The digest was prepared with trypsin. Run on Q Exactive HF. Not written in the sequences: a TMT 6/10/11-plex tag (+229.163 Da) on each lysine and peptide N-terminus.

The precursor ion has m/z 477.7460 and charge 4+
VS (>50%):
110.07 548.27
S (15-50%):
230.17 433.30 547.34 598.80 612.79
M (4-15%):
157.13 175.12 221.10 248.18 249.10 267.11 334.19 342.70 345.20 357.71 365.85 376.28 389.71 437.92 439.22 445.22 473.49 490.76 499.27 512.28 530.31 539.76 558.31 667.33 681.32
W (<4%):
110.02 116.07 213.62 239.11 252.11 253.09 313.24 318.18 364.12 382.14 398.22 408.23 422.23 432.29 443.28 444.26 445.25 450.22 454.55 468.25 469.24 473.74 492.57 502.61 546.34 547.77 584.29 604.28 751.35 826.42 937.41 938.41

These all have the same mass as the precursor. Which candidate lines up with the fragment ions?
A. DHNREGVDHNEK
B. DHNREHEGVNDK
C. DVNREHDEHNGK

C, namely DVNREHDEHNGK.

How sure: very strong
Identified fragments: immonium H (110.07), b7^2 (548.27), y2 (433.30), y3 (547.34), b8^2 (612.79), cleaved tag (230.17), a3 (530.31), b1 (345.20), y1 (376.28), b6^2 (490.76), int(EH-18) (249.10), int(EH) (267.11), b3 (558.31), b7-17^2 (539.76), y9-17^2 (667.33), precursor-17^4 (473.49), y4-17^2 (334.19), b7^3 (365.85), b4^2 (357.71), y4^2 (342.70), b9^2 (681.32), precursor-17^4 M+1 (473.74), b5^2 (422.23), b2 (444.26), b9^3 (454.55), b5-17 (826.42), int(HD) (253.09), int(EHD) (382.14), int(EHD-18) (364.12), int(EH-28) (239.11), y5-18^2 (398.22), b8-17^2 (604.28), int(HN) (252.11), b10^3 (492.57)